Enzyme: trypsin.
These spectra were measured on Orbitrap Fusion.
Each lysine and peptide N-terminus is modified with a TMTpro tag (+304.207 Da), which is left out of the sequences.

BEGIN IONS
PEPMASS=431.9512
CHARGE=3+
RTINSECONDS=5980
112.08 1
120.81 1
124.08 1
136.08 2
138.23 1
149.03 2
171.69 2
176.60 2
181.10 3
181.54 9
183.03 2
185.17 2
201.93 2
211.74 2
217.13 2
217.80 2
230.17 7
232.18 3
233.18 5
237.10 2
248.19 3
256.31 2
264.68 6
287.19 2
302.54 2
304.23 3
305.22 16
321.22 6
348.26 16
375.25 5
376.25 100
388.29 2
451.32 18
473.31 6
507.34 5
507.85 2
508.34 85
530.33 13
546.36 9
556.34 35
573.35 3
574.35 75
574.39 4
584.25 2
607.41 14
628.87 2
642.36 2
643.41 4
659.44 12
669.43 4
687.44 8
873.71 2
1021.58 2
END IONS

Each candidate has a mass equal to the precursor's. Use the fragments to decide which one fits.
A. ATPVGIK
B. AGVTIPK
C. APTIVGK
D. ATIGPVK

Candidate C: APTIVGK.

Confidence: 0.98
Fragment annotation: [(451.32, "y1"), (508.34, "y2"), (607.41, "y3"), (376.25, "b1"), (473.31, "b2"), (574.35, "b3"), (687.44, "b4"), (556.34, "b3-H2O"), (669.43, "b4-H2O"), (348.26, "a1"), (546.36, "a3"), (659.44, "a4"), (305.22, "tag ion")]